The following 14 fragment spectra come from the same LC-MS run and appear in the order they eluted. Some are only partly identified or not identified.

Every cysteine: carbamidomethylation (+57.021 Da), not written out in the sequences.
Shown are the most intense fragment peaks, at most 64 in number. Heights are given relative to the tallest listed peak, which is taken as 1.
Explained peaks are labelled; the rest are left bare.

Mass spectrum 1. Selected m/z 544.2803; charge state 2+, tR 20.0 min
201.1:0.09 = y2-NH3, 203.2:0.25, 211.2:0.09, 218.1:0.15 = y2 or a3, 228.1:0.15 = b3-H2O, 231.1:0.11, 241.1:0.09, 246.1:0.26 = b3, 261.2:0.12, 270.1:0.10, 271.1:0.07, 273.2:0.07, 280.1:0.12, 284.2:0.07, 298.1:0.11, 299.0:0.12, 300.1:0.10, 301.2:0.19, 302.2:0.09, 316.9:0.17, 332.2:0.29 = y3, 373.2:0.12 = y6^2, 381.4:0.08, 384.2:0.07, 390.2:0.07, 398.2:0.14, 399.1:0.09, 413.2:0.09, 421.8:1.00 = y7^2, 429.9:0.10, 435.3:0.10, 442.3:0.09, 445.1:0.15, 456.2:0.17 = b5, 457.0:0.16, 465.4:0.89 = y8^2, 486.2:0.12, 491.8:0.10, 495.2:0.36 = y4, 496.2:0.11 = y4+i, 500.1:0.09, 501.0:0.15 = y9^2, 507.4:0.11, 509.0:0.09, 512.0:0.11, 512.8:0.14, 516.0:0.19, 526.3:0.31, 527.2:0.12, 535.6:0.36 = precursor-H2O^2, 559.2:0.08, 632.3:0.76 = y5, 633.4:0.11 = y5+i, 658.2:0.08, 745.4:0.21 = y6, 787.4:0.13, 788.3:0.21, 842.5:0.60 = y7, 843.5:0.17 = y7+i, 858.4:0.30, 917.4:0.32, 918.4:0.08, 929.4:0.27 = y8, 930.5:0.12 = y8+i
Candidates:
  SASPIHYNAK: 99%
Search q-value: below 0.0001 | Order not fixed by the main ion series: N8-K10

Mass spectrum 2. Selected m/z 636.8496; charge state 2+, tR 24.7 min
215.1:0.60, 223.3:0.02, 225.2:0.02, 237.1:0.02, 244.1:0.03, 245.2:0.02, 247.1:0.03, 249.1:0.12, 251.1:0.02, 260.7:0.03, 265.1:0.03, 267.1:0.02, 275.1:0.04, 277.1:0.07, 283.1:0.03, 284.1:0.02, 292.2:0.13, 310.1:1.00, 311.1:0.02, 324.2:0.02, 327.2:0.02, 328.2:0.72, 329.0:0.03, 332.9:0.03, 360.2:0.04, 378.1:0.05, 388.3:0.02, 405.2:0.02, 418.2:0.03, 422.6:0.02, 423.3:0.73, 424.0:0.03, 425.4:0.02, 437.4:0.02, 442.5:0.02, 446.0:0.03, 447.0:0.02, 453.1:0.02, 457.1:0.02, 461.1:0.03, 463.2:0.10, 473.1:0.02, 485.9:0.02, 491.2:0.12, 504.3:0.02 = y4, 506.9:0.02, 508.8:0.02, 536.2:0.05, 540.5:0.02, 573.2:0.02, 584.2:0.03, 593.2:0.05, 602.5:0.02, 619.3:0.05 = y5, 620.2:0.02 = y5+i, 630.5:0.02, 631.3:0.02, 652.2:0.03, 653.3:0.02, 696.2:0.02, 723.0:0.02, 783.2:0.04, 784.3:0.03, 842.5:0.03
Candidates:
  VVILGGDDNSRK: 90%
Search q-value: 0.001 | Order not fixed by the main ion series: V1-D7, N9-K12

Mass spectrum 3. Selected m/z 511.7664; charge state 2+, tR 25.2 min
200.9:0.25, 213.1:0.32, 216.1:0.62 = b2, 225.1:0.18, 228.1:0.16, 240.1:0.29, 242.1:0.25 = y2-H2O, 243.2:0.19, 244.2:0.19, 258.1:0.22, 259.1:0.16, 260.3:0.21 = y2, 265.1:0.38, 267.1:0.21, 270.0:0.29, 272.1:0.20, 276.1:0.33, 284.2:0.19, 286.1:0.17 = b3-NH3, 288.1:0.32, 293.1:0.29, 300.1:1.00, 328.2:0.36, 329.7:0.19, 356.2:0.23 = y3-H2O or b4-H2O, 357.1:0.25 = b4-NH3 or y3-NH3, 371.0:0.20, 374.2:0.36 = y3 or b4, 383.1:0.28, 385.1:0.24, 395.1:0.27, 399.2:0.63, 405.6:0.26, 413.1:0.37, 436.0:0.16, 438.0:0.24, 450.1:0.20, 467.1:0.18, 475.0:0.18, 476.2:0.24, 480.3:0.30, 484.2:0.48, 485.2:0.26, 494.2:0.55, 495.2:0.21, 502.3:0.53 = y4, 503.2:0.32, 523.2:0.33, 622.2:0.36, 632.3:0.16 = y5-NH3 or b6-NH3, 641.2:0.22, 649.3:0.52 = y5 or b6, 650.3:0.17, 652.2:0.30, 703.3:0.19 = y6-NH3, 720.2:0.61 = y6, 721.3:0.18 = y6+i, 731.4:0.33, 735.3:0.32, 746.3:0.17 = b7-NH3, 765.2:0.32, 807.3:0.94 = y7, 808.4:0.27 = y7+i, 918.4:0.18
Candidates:
  NTSAFQNIK: 99%
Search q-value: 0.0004 | Order not fixed by the main ion series: N1-T2, A4-F5, Q6-N7, I8-K9

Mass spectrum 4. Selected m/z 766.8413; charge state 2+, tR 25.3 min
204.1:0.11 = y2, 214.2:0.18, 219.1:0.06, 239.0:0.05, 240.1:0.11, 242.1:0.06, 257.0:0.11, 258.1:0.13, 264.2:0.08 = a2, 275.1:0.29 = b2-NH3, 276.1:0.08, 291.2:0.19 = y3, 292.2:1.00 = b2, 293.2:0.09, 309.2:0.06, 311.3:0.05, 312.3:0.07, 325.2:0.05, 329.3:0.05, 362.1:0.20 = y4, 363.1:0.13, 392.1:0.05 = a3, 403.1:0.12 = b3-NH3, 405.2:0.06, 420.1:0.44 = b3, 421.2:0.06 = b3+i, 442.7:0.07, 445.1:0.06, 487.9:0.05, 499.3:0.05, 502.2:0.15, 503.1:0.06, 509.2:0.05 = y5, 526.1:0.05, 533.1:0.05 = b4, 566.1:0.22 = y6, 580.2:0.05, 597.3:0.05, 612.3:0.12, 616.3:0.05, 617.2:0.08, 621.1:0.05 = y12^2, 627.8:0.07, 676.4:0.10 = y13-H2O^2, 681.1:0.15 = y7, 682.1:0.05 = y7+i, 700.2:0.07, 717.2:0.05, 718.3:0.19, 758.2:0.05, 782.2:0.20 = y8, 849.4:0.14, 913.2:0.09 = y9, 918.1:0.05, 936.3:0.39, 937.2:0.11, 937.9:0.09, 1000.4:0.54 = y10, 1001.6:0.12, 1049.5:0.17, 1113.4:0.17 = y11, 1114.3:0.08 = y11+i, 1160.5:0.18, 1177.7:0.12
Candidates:
  YQQISMTDGM(ox)ASGK: 99%
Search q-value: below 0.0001 | Order not fixed by the main ion series: Y1-Q2, G13-K14

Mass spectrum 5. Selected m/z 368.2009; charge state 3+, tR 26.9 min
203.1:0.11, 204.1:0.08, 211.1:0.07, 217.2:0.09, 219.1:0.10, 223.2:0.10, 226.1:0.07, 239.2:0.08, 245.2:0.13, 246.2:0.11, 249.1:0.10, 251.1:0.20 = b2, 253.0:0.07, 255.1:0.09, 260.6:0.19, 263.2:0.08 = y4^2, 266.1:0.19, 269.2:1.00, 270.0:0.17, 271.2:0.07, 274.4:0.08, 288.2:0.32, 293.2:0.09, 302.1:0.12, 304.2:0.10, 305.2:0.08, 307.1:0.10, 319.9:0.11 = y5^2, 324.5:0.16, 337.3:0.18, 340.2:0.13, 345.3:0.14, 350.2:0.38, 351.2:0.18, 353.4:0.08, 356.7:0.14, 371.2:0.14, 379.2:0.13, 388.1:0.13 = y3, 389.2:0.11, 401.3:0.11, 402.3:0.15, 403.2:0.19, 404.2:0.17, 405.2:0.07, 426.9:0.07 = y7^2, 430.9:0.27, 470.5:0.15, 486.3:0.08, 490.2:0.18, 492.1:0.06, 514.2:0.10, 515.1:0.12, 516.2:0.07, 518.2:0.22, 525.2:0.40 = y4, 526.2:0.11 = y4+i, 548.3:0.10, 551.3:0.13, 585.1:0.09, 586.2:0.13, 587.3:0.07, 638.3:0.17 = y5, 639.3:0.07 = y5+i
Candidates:
  YSDVIHQLK: 90%
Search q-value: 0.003 | Order not fixed by the main ion series: Y1-S2, D3-V4, Q7-K9

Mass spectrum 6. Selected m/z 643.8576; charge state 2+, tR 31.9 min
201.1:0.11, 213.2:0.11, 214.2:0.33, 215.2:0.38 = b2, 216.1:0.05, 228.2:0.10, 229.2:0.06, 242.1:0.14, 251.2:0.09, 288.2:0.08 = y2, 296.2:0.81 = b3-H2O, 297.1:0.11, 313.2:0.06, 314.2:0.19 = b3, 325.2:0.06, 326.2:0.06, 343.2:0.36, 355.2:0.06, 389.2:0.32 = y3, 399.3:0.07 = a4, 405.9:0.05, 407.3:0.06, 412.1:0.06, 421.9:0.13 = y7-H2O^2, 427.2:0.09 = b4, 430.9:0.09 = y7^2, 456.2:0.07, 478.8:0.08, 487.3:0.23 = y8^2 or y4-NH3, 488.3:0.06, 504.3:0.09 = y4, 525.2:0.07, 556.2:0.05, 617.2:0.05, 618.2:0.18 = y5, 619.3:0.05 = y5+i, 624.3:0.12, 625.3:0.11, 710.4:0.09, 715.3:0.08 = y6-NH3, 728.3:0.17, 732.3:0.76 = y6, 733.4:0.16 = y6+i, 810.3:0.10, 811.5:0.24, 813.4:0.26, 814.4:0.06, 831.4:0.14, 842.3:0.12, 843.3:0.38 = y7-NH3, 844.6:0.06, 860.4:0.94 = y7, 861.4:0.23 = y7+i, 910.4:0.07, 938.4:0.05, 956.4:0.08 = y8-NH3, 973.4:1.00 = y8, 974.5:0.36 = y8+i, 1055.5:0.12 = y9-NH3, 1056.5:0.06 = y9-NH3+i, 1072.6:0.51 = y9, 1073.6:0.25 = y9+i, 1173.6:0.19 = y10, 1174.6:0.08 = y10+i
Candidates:
  ITVLQNNDTIR: 99%
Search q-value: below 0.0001 | Order not fixed by the main ion series: I10-R11

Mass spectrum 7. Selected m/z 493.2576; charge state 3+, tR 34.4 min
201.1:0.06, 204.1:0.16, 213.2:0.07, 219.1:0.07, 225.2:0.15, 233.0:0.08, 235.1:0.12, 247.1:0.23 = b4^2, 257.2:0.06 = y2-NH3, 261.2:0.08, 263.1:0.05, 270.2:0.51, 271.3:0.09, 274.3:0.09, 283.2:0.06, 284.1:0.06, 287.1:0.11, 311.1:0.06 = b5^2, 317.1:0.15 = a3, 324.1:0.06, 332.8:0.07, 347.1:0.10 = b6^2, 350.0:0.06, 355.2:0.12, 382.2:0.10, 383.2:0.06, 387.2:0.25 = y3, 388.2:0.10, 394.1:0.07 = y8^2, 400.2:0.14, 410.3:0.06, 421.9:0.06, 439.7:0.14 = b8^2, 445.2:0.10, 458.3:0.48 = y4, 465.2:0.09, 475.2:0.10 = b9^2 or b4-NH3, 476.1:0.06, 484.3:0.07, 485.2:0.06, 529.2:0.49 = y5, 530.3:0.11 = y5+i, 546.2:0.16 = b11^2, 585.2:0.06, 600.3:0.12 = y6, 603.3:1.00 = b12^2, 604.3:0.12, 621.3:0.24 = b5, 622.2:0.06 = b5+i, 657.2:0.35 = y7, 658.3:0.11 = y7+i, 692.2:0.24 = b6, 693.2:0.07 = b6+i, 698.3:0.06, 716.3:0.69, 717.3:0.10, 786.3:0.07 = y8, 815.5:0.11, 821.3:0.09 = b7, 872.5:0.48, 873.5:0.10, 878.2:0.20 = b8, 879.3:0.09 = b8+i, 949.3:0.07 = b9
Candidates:
  MRGFEAEGAAAIVR: 99%
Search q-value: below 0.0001 | Order not fixed by the main ion series: M1-F4, V13-R14

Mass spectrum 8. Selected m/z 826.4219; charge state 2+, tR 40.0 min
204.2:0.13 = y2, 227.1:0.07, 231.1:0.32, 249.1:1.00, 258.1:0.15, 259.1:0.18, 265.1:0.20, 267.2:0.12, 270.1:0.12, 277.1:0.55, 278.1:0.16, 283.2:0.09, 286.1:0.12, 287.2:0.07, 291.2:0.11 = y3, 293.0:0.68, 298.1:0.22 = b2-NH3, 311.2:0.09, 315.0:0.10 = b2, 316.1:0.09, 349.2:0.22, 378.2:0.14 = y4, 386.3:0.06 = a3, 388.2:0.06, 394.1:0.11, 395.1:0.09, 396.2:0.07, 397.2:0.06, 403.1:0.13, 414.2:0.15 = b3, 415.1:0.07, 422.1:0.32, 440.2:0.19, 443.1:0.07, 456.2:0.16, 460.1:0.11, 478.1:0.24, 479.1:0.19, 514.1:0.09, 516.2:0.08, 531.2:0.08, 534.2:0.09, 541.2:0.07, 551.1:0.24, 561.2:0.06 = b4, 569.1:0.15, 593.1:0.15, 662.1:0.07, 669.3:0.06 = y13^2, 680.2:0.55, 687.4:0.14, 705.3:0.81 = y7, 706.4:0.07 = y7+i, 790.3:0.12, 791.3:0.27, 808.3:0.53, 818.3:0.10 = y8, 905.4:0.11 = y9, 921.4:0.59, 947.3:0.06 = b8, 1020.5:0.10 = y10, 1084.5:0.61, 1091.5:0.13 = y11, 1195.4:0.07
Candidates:
  KWVFADSLPETSSGK: 99%
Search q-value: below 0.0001 | Order not fixed by the main ion series: K1-W2, P9-T11, G14-K15

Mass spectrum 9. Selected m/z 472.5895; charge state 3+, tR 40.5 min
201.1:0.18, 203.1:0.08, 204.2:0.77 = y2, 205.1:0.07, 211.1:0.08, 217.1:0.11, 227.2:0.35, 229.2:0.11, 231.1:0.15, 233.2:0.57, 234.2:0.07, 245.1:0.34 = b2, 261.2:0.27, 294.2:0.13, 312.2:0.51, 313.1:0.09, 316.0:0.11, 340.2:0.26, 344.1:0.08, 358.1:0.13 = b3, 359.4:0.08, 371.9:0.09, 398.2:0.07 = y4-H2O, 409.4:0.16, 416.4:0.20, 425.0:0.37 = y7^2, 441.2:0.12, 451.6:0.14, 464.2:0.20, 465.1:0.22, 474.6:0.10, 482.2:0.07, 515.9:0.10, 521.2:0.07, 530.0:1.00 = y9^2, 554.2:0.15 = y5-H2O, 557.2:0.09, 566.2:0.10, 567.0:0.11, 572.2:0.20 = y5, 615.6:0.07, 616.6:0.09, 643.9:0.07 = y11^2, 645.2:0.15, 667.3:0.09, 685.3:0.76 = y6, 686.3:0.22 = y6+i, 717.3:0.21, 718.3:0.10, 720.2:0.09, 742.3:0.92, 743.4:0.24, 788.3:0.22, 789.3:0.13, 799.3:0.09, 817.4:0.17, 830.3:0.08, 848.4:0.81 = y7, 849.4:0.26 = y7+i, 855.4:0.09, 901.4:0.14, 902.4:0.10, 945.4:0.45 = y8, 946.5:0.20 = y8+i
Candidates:
  EDILPYLRPDGK: 99%
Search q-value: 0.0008 | Order not fixed by the main ion series: R8-D10, G11-K12

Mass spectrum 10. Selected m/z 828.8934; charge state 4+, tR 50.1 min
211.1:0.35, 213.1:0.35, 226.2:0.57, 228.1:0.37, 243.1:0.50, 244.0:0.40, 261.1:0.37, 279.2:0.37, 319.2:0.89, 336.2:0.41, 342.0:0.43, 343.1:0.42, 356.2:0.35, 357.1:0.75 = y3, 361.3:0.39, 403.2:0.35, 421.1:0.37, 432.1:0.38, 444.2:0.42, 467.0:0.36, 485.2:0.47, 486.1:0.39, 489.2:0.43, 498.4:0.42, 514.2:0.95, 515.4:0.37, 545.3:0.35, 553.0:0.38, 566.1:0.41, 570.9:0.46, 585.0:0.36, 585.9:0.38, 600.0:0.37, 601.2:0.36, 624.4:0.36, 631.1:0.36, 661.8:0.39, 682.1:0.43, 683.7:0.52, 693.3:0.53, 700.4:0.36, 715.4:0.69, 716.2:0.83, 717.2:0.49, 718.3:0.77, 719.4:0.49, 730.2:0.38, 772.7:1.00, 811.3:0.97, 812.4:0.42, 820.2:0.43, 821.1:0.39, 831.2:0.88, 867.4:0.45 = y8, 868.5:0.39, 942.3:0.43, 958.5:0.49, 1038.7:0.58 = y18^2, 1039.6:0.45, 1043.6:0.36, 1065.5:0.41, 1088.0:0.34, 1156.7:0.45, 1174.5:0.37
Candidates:
  WDNDSTYIQNPPFFEEM(ox)SVEPGKVEPLK: 90%
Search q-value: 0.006 | Order not fixed by the main ion series: W1-N10, P11-E20, P21-E25, P26-K28

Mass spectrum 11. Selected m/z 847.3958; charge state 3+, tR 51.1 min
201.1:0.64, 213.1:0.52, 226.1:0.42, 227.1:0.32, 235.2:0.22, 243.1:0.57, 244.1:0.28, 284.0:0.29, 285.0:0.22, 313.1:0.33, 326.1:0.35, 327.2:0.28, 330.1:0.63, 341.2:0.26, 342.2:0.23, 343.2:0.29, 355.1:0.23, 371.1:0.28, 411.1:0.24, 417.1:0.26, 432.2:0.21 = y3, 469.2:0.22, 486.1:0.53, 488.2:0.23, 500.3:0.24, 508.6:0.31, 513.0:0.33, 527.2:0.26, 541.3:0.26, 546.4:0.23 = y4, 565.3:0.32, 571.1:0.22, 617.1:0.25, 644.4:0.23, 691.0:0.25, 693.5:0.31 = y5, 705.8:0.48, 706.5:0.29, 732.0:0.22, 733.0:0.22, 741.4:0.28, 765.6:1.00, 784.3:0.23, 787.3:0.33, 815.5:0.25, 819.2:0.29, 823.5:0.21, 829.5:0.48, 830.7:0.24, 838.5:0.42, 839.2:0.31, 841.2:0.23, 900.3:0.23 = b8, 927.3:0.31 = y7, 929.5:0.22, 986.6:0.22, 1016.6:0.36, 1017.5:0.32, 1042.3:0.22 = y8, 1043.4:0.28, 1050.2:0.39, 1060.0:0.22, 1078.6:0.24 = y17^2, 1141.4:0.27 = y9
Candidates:
  AANQVDDWIEEKVDYAFNEQR: 90%
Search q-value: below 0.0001 | Order not fixed by the main ion series: A1-Q4, V5-W8, I9-K12, Y15-A16, E19-R21

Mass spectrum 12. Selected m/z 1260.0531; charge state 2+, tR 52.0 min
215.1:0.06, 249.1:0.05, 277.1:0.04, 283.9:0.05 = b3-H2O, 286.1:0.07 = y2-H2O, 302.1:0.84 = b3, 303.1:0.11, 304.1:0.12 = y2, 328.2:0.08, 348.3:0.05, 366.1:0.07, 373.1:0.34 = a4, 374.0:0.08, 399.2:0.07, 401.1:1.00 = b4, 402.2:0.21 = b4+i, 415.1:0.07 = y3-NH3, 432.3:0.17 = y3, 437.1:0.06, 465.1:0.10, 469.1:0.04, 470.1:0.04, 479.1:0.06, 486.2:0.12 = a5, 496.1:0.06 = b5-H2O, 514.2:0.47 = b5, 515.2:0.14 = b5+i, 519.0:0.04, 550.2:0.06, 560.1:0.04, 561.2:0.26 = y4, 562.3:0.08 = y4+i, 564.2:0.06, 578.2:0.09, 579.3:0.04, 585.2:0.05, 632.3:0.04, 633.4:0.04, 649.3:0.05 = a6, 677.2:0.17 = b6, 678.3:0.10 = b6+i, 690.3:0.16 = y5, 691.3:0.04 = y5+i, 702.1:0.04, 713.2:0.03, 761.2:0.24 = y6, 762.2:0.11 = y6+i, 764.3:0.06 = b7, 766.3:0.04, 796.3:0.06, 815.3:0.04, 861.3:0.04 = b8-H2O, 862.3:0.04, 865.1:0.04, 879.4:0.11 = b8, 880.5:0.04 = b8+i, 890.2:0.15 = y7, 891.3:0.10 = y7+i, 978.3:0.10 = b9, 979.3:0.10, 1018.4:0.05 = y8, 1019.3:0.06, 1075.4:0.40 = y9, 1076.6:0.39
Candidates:
  DADVIYSDVFTSMGQEAEEQER: 99%
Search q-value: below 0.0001 | Order not fixed by the main ion series: D1-D3, F10-M13, E21-R22

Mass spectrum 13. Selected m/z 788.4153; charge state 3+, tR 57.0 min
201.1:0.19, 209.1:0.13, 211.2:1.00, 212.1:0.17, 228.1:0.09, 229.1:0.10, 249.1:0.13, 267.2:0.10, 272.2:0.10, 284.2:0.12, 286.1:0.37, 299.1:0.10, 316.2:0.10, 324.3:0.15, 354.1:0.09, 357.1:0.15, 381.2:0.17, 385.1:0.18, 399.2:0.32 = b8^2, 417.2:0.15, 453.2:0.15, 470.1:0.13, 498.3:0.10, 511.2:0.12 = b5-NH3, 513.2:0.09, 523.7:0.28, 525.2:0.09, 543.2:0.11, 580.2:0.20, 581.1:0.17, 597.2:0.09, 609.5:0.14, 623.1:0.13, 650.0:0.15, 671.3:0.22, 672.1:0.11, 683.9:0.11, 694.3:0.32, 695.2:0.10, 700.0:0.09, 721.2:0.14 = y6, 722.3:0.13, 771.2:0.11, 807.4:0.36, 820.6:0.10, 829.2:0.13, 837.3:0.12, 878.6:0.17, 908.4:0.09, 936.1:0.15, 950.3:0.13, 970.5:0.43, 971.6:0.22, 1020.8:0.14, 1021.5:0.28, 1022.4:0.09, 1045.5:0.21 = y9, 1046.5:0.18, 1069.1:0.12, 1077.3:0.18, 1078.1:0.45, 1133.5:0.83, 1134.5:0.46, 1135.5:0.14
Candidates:
  QAQTVIVGTGTDFPNIAFLNEK: 60%
  another sequence or form: 40%

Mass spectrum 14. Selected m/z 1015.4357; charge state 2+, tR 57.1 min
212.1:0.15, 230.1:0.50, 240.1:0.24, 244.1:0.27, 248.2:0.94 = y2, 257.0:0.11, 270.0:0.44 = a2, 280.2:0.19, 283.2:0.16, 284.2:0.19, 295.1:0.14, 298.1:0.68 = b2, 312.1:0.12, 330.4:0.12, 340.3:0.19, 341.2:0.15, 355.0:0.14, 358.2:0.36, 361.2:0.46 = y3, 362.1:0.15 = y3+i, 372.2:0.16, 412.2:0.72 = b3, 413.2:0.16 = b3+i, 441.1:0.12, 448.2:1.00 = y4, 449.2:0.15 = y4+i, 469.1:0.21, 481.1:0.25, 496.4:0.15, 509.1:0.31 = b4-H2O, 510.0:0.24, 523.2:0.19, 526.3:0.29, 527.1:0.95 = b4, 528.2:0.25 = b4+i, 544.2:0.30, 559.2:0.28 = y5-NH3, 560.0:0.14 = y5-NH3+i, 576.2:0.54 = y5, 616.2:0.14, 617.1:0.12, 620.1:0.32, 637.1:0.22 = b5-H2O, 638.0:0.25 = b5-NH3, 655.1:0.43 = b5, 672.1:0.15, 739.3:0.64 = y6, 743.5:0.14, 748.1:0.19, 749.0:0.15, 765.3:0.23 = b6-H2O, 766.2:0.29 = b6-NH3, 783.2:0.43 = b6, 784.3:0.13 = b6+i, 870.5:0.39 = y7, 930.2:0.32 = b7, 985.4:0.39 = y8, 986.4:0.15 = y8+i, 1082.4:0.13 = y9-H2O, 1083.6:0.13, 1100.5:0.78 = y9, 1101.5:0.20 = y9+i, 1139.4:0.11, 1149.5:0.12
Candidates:
  (pyro)-QWNDQQFDDMYQSLTK: 99%
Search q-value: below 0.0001 | Order not fixed by the main ion series: Q1-W2, T15-K16

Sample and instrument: Taxonomy: Bacillus subtilis subsp. subtilis NCIB 3610 = ATCC 6051 = DSM 10. Digestion enzyme: trypsin. Fragmentation = HCD. Fragment tolerance: 0.5 m/z.